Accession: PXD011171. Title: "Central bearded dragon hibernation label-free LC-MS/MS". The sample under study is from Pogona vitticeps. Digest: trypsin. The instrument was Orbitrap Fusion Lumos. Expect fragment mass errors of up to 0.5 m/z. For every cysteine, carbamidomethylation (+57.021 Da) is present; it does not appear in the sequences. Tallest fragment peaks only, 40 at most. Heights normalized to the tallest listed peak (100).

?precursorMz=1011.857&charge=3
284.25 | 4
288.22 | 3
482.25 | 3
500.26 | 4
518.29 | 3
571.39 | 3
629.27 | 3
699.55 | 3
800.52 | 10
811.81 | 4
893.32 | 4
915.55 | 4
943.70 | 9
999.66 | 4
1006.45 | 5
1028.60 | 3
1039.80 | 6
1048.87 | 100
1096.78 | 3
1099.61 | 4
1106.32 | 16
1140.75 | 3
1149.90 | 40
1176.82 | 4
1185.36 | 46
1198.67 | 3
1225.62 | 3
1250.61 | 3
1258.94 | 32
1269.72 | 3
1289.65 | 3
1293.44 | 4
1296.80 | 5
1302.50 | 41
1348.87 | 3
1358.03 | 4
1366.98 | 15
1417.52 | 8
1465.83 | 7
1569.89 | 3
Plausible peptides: {"EATESFASDPITYRPVAVALDTKGPEIR": 0.99}
Mods: none
Formula: C134H213N35O45
Monoisotopic mass: 3032.5455 Da
Protein: Pyruvate kinase (PKM, A0ABM5EXZ5)
Protein positions: 131-158
Measured neutral mass: 3032.549 Da
Annotated peaks: y19++ 1048.87, y22++ 1185.36, y24++ 1302.50, y21++ 1149.90, y23++ 1258.94, y20++ 1106.32, y25++ 1366.98, y7 800.52, y17++ 943.70, y26++ 1417.52, y14 1465.83, y19-H2O++ 1039.80, y10 1099.61, y16++ 893.32, y8 915.55, b5-H2O 500.26, b3-H2O 284.25, y15++ 811.81, y5 571.39, y9 1028.60, y6 699.55, y12 1269.72, y11 1198.67, y2 288.22, y21-H2O++ 1140.75, b5 518.29